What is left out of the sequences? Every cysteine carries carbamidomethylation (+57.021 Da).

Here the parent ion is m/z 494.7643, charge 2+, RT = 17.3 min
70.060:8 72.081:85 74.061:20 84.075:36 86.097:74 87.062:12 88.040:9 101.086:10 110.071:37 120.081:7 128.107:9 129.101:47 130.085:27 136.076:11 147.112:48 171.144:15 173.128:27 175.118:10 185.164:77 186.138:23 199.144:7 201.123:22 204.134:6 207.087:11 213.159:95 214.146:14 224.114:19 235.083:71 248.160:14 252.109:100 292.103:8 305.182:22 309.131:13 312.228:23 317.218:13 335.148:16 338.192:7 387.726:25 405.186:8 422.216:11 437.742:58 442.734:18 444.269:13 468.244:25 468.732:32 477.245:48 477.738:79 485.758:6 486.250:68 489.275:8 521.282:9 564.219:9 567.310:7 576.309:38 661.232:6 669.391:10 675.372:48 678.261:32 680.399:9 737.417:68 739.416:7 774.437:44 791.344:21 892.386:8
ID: NHGLVYGTK [0.99]
Modified residues: none
Mass error: +0.3 ppm
Intensity explained: 59%
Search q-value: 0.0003
Precursor neutral mass: 987.514 Da
Stretches of unproven order: none
Assigned peaks: 147.112: y1, 248.160: y2, 305.182: y3, 468.244: y4, 567.310: y5, 680.399: y6, 737.417: y7, 437.742: y8++, 252.109: b2, 309.131: b3, 422.216: b4, 521.282: b5, 129.101: y1-H2O, 130.085: y1-NH3, 235.083: b2-NH3, 292.103: b3-NH3, 405.186: b4-NH3, 224.114: a2, 485.758: precursor-H2O++, 486.250: precursor-NH3++, 185.164: LV-CO internal, 213.159: LV internal, 72.081: Imm-V, 74.061: Imm-T, 86.097: Imm-L/I, 110.071: Imm-H, 136.076: Imm-Y

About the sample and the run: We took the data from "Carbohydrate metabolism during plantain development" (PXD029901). Sample from Musa AAB Group. Experimental condition: material: fruit pulp; extract: phenol extraction, ammonium acetate precipitation, tryptic digest. Cleavage enzyme: trypsin. Spectra were acquired on Q Exactive.